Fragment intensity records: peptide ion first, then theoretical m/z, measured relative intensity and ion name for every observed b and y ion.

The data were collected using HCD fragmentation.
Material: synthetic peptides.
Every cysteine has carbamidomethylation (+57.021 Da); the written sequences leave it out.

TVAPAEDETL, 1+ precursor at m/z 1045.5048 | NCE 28
201.123  3 b2
233.150  1 y2
272.160  4 b3
369.213  1 b4
440.250  3 b5
569.293  5 b6
606.262  3 y5
677.299  1 y6
684.320  3 b7
774.352  100 y7
813.362  6 b8
845.389  39 y8
914.410  4 b9

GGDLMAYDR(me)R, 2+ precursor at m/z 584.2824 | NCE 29
175.119  12 y1
230.077  12 b3
343.161  15 b4
345.236  51 y2
413.205  4 y6++
469.747  100 y7++
474.202  4 b5
545.239  10 b6
694.363  4 y5
823.329  9 b8
825.404  3 y6
993.446  5 b9

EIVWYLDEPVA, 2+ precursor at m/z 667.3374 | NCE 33
243.134  54 b2
286.176  100 y3
342.202  42 b3
528.282  47 b4
691.345  45 b5
804.429  18 b6
806.393  19 y7
919.456  22 b7
1048.499  46 b8

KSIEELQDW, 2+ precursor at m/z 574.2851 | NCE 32
205.097  100 y1
216.134  5 b2
320.124  95 y2
329.218  10 b3
448.183  6 y3
458.261  18 b4
587.304  52 b5
700.388  53 b6
828.446  29 b7
943.473  75 b8

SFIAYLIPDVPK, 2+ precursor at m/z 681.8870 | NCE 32
147.113  5 y1
235.108  86 b2
244.166  56 y2
343.234  14 y3
348.192  67 b3
391.245  3 y7++
419.229  18 b4
458.261  2 y4
555.314  100 y5
582.292  6 b5
668.398  35 y6
695.376  5 b6
781.482  28 y7
944.545  35 y8
1015.582  36 y9
1128.666  7 y10

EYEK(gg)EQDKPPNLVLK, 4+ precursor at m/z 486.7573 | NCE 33
147.113  50 y1
236.678  2 y4++
260.197  45 y2
293.113  5 b2
342.226  5 y6++
359.265  21 y3
390.753  42 y7++
454.800  10 y8++
472.349  14 y4
508.291  3 y12+++
512.313  9 y9++
576.343  8 y10++
586.392  7 y5
640.864  10 y11++
683.445  29 y6
780.498  100 y7
908.593  4 y8

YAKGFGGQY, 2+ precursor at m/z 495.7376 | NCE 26
182.081  100 y1
235.108  28 b2
310.140  7 y2
341.171  4 b7++
363.203  3 b3
367.161  2 y3
405.201  28 b8++
420.224  5 b4
424.183  3 y4
567.293  21 b5
571.251  2 y5
624.314  16 b6
628.273  5 y6
681.336  35 b7
756.367  47 y7
809.394  93 b8
827.405  27 y8

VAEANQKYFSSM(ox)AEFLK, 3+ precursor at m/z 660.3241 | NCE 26
147.113  8 y1
171.113  51 b2
260.197  5 y2
300.155  13 b3
371.193  7 b4
377.694  3 y6++
407.265  7 y3
421.210  7 y7++
452.730  3 b8++
464.726  4 y8++
485.235  1 b5
526.264  4 b9++
536.308  3 y4
538.260  3 y9++
607.345  11 y5
613.294  4 b6
683.839  8 y11++
741.389  6 b7
747.869  7 y12++
754.380  9 y6
804.890  29 y13++
840.409  50 y14++
841.412  26 y7
904.452  11 b8
904.930  100 y15++
928.444  30 y8
940.448  71 y16++
1051.521  3 b9
1075.513  14 y9
1238.576  10 y10
1366.671  1 y11

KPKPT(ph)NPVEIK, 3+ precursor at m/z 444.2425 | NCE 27
147.113  33 y1
226.155  38 b2
260.197  53 y2
293.184  23 y5++
350.205  2 y6++
354.250  2 b3
373.683  3 b6++
389.239  7 y3
422.210  2 b7++
471.744  5 b8++
488.308  6 y4
489.239  9 y8++
536.265  15 b9++
585.361  42 y5
592.807  3 b10++
601.813  100 y10++
699.404  9 y6
746.360  5 b6
977.470  19 y8
1071.523  2 b9

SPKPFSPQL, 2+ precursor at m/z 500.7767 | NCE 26
132.102  12 y1
185.092  7 b2
260.160  6 y2
313.187  8 b3
322.674  2 b6++
357.213  36 y3
371.200  22 b7++
435.229  36 b8++
444.245  4 y4
457.261  5 y8++
557.308  12 b5
644.340  100 b6
688.366  6 y6
741.393  7 b7
816.461  5 y7
869.452  26 b8